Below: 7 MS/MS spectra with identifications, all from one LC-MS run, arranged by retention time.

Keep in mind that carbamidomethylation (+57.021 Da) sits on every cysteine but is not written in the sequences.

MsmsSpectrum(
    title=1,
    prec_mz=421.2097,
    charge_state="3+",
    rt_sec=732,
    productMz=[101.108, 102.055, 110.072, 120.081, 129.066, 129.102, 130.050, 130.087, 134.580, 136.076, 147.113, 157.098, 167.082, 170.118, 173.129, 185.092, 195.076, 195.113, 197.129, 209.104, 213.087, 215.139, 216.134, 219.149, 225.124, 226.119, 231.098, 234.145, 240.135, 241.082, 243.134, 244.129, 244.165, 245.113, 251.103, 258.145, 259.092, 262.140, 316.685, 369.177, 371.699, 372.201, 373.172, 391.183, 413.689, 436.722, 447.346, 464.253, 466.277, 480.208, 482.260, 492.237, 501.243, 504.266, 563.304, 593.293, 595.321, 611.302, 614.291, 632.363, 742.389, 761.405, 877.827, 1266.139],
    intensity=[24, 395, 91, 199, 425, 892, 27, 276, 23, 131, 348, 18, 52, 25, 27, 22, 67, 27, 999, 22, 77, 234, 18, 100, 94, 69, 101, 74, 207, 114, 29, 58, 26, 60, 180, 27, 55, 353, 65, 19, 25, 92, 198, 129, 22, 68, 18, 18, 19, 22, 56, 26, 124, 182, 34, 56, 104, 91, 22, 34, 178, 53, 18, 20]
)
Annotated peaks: y1 +K at 147.11, y2 +D at 262.14, y3 +E at 391.18, y4 +I at 504.27, y5 +K at 632.36, y5 2+ at 316.69, y6 +E at 761.41, b2 +EI at 243.13, y1-H2O at 129.10, y1-NH3 at 130.09, y2-H2O at 244.13, y2-NH3 at 245.11, y3-H2O at 373.17, y6-H2O 2+ at 372.20, y7-H2O 2+ at 436.72, y8-H2O 2+ at 501.24, b2-H2O at 225.12, b8-NH3 2+ at 492.24, a1 at 102.06, a2 at 215.14, imm. K at 101.11
Likeliest peptide: EIEEEKIEDK
Probability: 99%
Formula: C53H88N12O23 | Mass error: -1.0 ppm | Intensity explained: 49% | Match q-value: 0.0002 | Neutral mass: 1260.607 Da | Order taken from the database: E1-I2

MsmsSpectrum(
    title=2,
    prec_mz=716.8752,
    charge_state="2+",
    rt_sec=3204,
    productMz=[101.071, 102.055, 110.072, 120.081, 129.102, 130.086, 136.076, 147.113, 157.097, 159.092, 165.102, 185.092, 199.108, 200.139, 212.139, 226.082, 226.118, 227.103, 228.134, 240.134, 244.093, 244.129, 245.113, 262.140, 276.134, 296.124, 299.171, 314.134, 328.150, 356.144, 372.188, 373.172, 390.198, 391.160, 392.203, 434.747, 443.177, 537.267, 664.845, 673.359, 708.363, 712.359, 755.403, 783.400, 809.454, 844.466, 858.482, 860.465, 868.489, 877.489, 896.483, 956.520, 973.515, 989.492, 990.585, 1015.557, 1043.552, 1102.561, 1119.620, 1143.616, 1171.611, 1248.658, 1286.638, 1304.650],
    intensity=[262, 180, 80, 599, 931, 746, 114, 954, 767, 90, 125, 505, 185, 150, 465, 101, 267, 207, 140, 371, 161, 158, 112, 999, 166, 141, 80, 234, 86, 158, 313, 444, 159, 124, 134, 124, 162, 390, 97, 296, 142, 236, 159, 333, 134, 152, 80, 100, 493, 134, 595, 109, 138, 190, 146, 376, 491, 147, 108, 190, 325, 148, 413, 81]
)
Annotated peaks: y1 +K at 147.11, y2 +D at 262.14, y3 +Q at 390.20, y4 +F at 537.27, y7 +RAI at 877.49, y9 +EL at 1119.62, y10 +E at 1248.66, y11 2+ +P at 673.36, b2 +SP at 185.09, b3 +E at 314.13, b4 +E at 443.18, b6 +LR at 712.36, b7 +A at 783.40, b7 2+ at 392.20, b8 +I at 896.48, b9 +F at 1043.55, b10 +Q at 1171.61, b11 +D at 1286.64, y1-H2O at 129.10, y1-NH3 at 130.09, y2-H2O at 244.13, y2-NH3 at 245.11, y3-H2O at 372.19, y3-NH3 at 373.17, y7-NH3 at 860.47, y11-NH3 2+ at 664.85, b3-H2O at 296.12, a2 at 157.10, a7 at 755.40, a8 at 868.49, a9 at 1015.56, a10 at 1143.62, prec-NH3 2+ at 708.36, internal PE-CO at 199.11, internal PE at 227.10, internal QD at 244.09, internal FQ at 276.13, internal PEE at 356.14, internal FQD at 391.16, imm. Q at 101.07, imm. E at 102.06, imm. F at 120.08
Likeliest peptide: SPEELRAIFQDK
Probability: 99%
Formula: C63H101N17O21 | Mass error: +0.0 ppm | Intensity explained: 80% | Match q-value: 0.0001 | Neutral mass: 1431.736 Da | Order taken from the database: none

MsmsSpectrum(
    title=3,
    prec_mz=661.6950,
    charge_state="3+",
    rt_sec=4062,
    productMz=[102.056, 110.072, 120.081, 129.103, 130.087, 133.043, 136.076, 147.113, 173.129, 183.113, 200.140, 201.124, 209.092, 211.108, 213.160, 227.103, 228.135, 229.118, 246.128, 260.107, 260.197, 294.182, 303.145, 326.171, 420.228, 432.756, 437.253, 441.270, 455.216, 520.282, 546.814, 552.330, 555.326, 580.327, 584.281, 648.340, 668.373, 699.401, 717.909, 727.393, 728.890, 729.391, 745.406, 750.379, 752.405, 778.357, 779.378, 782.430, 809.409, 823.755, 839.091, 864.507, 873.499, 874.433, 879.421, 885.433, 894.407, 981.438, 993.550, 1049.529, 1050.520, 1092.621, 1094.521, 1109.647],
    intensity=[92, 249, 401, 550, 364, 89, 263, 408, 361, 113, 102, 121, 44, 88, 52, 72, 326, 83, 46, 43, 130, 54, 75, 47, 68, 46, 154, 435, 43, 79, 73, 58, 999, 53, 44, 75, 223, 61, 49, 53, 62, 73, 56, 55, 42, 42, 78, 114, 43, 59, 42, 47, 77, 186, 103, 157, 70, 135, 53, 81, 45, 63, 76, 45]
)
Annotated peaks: y1 +K at 147.11, y2 +L at 260.20, y3 +C at 420.23, y5 +VE at 648.34, y7 +PE at 874.43, b7 2+ at 441.27, b9 +LD at 1109.65, b9 2+ at 555.33, b11 2+ +PE at 668.37, b12 2+ +V at 717.91, b13 2+ +E at 782.43, y1-H2O at 129.10, y1-NH3 at 130.09, b7-NH3 at 864.51, b7-NH3 2+ at 432.76, b9-NH3 at 1092.62, b9-NH3 2+ at 546.81, internal LDP at 326.17, internal LDPE at 455.22, imm. E at 102.06, imm. C(cam) at 133.04
Likeliest peptide: RVRQLLDLDPEVECLK
Probability: 90%
Formula: C85H147N25O27S | Mass error: +0.6 ppm | Intensity explained: 49% | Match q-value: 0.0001 | Neutral mass: 1982.063 Da | Order taken from the database: R1-D7, L8-D9, P10-E11

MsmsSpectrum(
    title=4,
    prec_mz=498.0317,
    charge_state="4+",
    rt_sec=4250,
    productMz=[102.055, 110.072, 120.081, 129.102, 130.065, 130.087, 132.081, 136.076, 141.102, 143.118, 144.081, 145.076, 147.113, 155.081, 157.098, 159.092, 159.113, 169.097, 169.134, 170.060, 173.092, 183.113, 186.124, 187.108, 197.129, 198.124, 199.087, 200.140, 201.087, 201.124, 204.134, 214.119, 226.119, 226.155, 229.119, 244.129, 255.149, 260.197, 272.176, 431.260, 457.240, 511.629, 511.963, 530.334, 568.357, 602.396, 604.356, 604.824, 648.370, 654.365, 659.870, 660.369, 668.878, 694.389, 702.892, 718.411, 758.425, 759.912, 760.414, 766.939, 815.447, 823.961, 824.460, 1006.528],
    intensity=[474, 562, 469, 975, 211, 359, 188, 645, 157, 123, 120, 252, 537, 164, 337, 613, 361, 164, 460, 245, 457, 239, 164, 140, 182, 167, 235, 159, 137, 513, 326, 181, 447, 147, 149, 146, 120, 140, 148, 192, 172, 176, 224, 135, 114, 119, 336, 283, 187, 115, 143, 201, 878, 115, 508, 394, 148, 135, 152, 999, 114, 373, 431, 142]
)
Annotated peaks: y1 +K at 147.11, y9 2+ at 604.36, y10 2+ +E at 668.88, y11 2+ +V at 718.41, y12 2+ +P at 766.94, y12 3+ at 511.63, y13 2+ +N at 823.96, b2 +VG at 157.10, b3 +S at 244.13, b5 +VN at 457.24, y1-NH3 at 130.09, y10-H2O 2+ at 659.87, y10-NH3 2+ at 660.37, y12-NH3 2+ at 758.43, y13-NH3 2+ at 815.45, b3-H2O at 226.12, a2 at 129.10, imm. E at 102.06, imm. F at 120.08, y12 3+ 13C at 511.96, y13 2+ 13C at 824.46
Likeliest peptide: VGSVNPVENFRFLVRQK
Probability: 99%
Formula: C90H145N27O24 | Mass error: +1.1 ppm | Intensity explained: 45% | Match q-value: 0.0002 | Neutral mass: 1988.098 Da | Order taken from the database: V1-G2, N9-Q16

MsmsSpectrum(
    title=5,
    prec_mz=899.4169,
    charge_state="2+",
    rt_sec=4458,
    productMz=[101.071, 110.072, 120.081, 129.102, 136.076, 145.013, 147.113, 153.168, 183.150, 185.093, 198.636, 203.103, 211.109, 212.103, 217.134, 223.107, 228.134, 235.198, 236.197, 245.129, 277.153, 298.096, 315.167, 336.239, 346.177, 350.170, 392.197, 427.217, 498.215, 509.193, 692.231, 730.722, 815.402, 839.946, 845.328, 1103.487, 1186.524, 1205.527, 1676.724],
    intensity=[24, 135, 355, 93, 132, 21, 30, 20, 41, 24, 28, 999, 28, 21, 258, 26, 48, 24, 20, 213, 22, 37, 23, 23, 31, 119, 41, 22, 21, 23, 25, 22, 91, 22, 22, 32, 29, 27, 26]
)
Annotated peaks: y2 +PS at 203.10, y3 +F at 350.17, b2 +LN at 228.13, b3 +S at 315.17, b7 at 815.40, b9 +CQ at 1103.49, y2-H2O at 185.09, b2-NH3 at 211.11, b10-H2O at 1186.52, internal PF-CO at 217.13, internal PF at 245.13, internal HC at 298.10, internal TPF at 346.18, internal PFF at 392.20, internal SLHC at 498.22, imm. Q at 101.07, imm. H at 110.07, imm. F at 120.08, imm. Y at 136.08
Likeliest peptide: LNSYSLHCQTPFFPS
Probability: 90%
Formula: C82H116N20O24S | Mass error: +0.0 ppm | Intensity explained: 83% | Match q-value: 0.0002 | Neutral mass: 1796.819 Da | Order taken from the database: L1-N2, Y4-H7, C8-Q9, T10-F12, P14-S15

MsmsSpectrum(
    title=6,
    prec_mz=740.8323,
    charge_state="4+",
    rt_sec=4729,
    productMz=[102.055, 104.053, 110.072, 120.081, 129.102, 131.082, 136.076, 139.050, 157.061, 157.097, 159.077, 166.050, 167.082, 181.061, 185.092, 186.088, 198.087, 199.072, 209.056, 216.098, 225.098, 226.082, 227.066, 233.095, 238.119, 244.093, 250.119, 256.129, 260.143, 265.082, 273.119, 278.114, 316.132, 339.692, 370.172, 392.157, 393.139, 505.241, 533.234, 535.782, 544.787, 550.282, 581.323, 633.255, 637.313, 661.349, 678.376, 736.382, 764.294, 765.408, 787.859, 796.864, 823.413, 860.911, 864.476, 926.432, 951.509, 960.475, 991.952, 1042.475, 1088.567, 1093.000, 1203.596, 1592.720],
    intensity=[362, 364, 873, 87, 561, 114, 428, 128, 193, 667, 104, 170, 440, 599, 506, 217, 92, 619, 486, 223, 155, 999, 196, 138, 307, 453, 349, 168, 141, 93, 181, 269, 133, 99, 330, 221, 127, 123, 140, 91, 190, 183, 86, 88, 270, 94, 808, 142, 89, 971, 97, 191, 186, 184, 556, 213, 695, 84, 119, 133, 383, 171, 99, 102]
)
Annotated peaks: y4 at 581.32, y5 +P at 678.38, y5 2+ at 339.69, y6 +S at 765.41, y7 +V at 864.48, y8 +S at 951.51, y9 +H at 1088.57, y9 2+ at 544.79, y10 +D at 1203.60, y13 +EEM at 1592.72, y13 2+ at 796.86, y14 2+ +K at 860.91, y15 2+ +M at 926.43, y16 2+ +M at 991.95, y17 2+ +T at 1042.48, y18 2+ +T at 1093.00, b2 +EN at 244.09, y1-H2O at 129.10, y5-NH3 at 661.35, y9-H2O 2+ at 535.78, y13-H2O 2+ at 787.86, b2-H2O at 226.08, b2-NH3 at 227.07, a1 at 102.06, a2 at 216.10, internal SA-CO at 131.08, internal PS-CO at 157.10, internal SA at 159.08, internal PS-H2O at 167.08, internal PS at 185.09, internal AN at 186.09, internal HS at 225.10, internal TM at 233.10, internal PSA-H2O at 238.12, internal NY-CO at 250.12, internal PSA at 256.13, internal MK at 260.14, internal SAN at 273.12, internal NY at 278.11, internal NPSA at 370.17, internal PSANY at 533.23, imm. M at 104.05, imm. H at 110.07, imm. F at 120.08, imm. Y at 136.08
Likeliest peptide: ENPSANYTTMMKEEMDHSVSPFMRK
Probability: 99%
Formula: C124H194N34O42S4 | Mass error: +1.0 ppm | Intensity explained: 78% | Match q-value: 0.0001 | Neutral mass: 2959.300 Da | Order taken from the database: E1-N2, P3-Y7, E13-M15, F22-K25

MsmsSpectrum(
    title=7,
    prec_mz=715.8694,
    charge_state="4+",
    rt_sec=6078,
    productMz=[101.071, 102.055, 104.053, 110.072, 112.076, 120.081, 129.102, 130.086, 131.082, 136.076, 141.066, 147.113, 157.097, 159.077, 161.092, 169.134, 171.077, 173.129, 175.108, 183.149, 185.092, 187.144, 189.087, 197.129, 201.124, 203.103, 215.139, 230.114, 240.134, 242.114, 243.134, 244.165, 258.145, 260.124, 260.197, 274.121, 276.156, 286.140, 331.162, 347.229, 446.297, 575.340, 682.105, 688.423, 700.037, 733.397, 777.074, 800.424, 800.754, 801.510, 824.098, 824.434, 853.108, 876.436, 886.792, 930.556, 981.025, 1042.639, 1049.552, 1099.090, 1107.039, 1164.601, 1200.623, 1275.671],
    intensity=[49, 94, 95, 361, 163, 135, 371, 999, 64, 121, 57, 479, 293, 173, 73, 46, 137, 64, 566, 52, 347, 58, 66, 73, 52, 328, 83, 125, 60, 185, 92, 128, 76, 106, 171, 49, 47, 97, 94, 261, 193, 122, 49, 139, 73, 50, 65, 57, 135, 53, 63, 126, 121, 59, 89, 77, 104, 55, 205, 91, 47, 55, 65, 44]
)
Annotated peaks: y1 +K at 147.11, y2 +L at 260.20, y3 +S at 347.23, y4 +V at 446.30, y5 +E at 575.34, y6 +L at 688.42, y7 +L at 801.51, y8 +E at 930.56, y11 +TED at 1275.67, y16 2+ at 981.03, y17 2+ +H at 1049.55, y17 3+ at 700.04, y18 2+ +V at 1099.09, y19 2+ +M at 1164.60, y20 3+ +A at 800.42, y21 3+ +A at 824.10, y22 3+ +S at 853.11, y23 3+ +T at 886.79, b2 +TT at 203.10, y1-H2O at 129.10, y1-NH3 at 130.09, y4-NH3 2+ at 215.14, b2-H2O at 185.09, b3-H2O at 286.14, a2 at 175.11, a3 at 276.16, internal SA-CO at 131.08, internal SA-H2O at 141.07, internal SA at 159.08, internal TS-CO at 161.09, internal TS-H2O at 171.08, internal SL-CO at 173.13, internal TS at 189.09, internal SL at 201.12, internal SAA at 230.11, internal TSA-H2O at 242.11, internal EL at 243.13, internal TSA at 260.12, internal CL at 274.12, internal TSAA at 331.16, imm. Q at 101.07, imm. E at 102.06, imm. M at 104.05, imm. H at 110.07, y20 3+ 13C at 800.75, y21 3+ 13C at 824.43
Likeliest peptide: TTTSAAMVHCLRQKTEDELLEVSLK
Probability: 99%
Formula: C120H206N34O42S2 | Mass error: +0.5 ppm | Intensity explained: 82% | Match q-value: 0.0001 | Neutral mass: 2859.448 Da | Order taken from the database: C10-K14, T15-D17

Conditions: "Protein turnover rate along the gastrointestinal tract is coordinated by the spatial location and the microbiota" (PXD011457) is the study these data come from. Taxon: Mus musculus. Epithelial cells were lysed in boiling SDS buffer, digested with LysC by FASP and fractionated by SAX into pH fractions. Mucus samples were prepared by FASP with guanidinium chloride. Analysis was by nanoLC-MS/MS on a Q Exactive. The sample: fraction: SAX fraction pH 3. Fragmentation by HCD.